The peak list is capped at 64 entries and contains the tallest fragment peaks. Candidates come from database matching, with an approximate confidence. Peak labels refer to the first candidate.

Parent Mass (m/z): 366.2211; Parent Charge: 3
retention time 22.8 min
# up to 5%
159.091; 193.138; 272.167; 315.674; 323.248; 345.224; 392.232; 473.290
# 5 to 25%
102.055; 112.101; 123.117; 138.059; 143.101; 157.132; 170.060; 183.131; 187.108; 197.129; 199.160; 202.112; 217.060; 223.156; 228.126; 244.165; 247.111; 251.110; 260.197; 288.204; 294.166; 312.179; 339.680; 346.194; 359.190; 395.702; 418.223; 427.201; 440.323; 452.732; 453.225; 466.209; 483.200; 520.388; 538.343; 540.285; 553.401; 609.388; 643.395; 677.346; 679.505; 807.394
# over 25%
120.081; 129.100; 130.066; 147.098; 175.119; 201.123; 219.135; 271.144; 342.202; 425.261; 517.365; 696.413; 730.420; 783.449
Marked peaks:
175.119 y1 +R
312.179 y2 +H
425.261 y3 +I
538.343 y4 +I
609.388 y5 +A
696.413 y6 +S
783.449 y7 +S
392.232 y7^2
201.123 b2 +LS
294.166 y2-H2O
359.190 internal ISSA
Best match: LSISSAIIHR
Probability correct: 99%
Modified residues: none
Precursor mass error: +1.3 ppm
Matched intensity: 27%
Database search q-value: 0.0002
Looks chimeric with: ILDLVPEHIHDR, 4+, precursor 364.95. Ions: b3 342.202, y3 427.201, y4 540.285, y5 677.346

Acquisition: Cleaved with trypsin.